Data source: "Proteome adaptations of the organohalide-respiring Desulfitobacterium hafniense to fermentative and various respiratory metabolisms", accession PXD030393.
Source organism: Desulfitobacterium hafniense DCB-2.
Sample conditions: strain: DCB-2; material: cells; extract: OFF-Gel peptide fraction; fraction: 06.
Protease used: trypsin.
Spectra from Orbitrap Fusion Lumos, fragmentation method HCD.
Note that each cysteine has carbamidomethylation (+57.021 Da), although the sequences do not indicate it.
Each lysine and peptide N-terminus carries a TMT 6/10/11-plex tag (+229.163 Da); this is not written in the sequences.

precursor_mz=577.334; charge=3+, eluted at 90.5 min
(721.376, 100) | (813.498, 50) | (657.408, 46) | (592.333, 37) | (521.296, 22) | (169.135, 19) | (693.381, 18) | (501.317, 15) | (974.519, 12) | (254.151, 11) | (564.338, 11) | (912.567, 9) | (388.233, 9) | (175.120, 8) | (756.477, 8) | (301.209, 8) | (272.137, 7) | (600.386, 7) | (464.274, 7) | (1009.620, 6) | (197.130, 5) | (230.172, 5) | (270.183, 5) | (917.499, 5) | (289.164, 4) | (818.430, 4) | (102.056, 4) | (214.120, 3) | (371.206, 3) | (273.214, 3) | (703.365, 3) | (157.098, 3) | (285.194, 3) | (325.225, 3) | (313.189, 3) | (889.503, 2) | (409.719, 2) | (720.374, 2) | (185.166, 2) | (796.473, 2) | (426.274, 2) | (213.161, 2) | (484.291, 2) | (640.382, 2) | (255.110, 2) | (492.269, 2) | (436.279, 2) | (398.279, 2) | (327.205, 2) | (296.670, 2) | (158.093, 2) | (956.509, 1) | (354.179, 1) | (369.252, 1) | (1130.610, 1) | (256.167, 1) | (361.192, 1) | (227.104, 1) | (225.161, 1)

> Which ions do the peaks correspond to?
175.120	y1
289.164	y2
388.233	y3
501.317	y4
600.386	y5
657.408	y6
756.477	y7
813.498	y8
912.567	y9
1009.620	y10
301.209	b1
464.274	b2
521.296	b3
592.333	b4
721.376	b5
818.430	b6
917.499	b7
974.519	b8
1130.610	b10
158.093	y1-NH3
272.137	y2-NH3
371.206	y3-NH3
484.291	y4-NH3
640.382	y6-NH3
796.473	y8-NH3
703.365	b5-H2O
956.509	b8-H2O
273.214	a1
436.279	a2
564.338	a4
693.381	a5
889.503	a7
157.098	internal-VG
169.135	internal-PV-CO
185.166	internal-VL-CO
197.130	internal-PV
213.161	internal-VL
214.120	internal-VN
227.104	internal-EP
254.151	internal-PVG
256.167	internal-VGV
270.183	internal-GVL
313.189	internal-VGVG
327.205	internal-LVN
369.252	internal-VGVL
426.274	internal-VLVN
102.056	imm. E
230.172	tag ion

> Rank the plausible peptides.
AYGAEPVGVGVLVNR, confident, 99%

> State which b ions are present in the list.
b1, b2, b3, b4, b5, b6, b7, b8 and b10.

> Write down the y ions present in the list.
y1, y2, y3, y4, y5, y6, y7, y8, y9 and y10.